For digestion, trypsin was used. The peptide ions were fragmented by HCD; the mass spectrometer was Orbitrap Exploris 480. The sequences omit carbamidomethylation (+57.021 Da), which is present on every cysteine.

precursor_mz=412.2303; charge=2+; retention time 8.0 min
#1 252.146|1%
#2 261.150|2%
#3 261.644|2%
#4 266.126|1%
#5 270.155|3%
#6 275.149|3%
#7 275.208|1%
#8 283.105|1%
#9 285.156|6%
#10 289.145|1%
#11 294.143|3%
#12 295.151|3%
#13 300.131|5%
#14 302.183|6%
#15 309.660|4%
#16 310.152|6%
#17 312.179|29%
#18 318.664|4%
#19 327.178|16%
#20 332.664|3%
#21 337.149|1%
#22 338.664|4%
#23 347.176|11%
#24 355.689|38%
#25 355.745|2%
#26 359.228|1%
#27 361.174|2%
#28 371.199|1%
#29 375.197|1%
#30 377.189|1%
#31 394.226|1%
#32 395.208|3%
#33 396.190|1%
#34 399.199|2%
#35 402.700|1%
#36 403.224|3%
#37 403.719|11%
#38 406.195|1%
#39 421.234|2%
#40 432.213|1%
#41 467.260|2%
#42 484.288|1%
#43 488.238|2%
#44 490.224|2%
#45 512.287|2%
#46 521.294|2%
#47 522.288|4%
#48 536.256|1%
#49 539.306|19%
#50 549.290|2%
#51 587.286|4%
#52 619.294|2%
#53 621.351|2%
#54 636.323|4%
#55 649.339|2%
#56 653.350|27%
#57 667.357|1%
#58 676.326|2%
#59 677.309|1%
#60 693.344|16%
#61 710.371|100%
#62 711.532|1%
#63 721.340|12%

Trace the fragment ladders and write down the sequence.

At charge 2+, a precursor m/z of 412.2303 gives a neutral mass of 822.446 Da.

Reading from the C-terminal end, the y series starts at water plus a proton (19.018):
y2 312.179: +293.161 = a gap, perhaps H + R
y4 539.306: +227.127 = a gap, perhaps A + R, or L/I + N, or Q + V
y5 653.350: +114.044 = N
y6 710.371: +57.021 = G
From the final y ion to the full peptide (MH+): 113.08 = L/I

b ions read from the N-terminal end; the starting point is a proton (1.007):
b ion 285.156: +284.149 = a gap, perhaps Q + R
b ion 512.287: +227.131 = a gap, perhaps A + R, or L/I + N, or Q + V
b ion 649.339: +137.052 = H
Step from the last b ion to MH+ less water: 156.10 = R

These steps get as far as LGN[227.131 Da]HR, leaving the gaps open. L is written for L/I.

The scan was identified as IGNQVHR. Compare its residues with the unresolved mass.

- QV: calculated 227.127, observed 227.131
Whole peptide: calculated 822.446 Da, measured 822.446.

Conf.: secure
Ions assigned: 261.644 = y4-NH3++ | 270.155 = y4++ | 285.156 = b3 | 295.151 = y2-NH3 | 300.131 = int. GNQ | 312.179 = y2 | 318.664 = y5-NH3++ | 327.178 = y5++ | 347.176 = y6-NH3++ | 355.689 = y6++ | 395.208 = b4-H2O | 396.190 = b4-NH3 | 399.199 = int. GNQV | 403.224 = p-H2O++ | 403.719 = p-NH3++ | 484.288 = a5 | 512.287 = b5 | 521.294 = y4-H2O | 539.306 = y4 | 621.351 = a6 | 636.323 = y5-NH3 | 649.339 = b6 | 653.350 = y5 | 693.344 = y6-NH3 | 710.371 = y6